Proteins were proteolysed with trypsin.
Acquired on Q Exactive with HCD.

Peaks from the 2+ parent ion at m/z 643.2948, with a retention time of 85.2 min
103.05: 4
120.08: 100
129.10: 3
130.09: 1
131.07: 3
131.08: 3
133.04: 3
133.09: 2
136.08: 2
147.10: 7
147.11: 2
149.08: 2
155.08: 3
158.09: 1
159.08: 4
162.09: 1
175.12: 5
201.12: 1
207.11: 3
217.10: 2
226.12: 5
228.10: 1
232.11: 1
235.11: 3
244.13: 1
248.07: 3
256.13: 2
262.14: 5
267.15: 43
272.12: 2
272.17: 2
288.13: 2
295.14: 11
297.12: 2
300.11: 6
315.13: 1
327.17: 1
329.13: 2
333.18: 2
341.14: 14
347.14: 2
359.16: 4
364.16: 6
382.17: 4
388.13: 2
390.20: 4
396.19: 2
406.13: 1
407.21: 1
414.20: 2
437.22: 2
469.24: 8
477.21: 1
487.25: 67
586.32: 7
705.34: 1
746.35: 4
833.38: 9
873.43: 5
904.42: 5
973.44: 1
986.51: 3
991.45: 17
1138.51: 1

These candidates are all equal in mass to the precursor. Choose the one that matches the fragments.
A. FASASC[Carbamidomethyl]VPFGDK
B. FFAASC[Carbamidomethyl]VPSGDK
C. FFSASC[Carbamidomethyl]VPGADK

Answer: C

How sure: very high
Peak annotations: y1 +K at 147.11, y2 +D at 262.14, y3 +A at 333.18, y4 +G at 390.20, y5 +P at 487.25, y6 +V at 586.32, y7 +C[Carbamidomethyl] at 746.35, y8 +S at 833.38, y9 +A at 904.42, y10 +S at 991.45, y11 +F at 1138.51, b2 +FF at 295.14, b3 +S at 382.17, y1-H2O at 129.10, y1-NH3 at 130.09, y2-H2O at 244.13, y5-H2O at 469.24, y10-H2O at 973.44, b3-H2O at 364.16, a2 at 267.15, int. SA-CO at 131.08, int. PG at 155.08, int. SA at 159.08, int. FS-CO at 207.11, int. FS-H2O at 217.10, int. PGA at 226.12, int. FS at 235.11, int. SC[Carbamidomethyl] at 248.07, int. SC[Carbamidomethyl]V-H2O at 329.13, int. PGAD at 341.14, int. SC[Carbamidomethyl]V at 347.14, int. SASC[Carbamidomethyl] at 406.13, imm(F) at 120.08, imm(C(cam)) at 133.04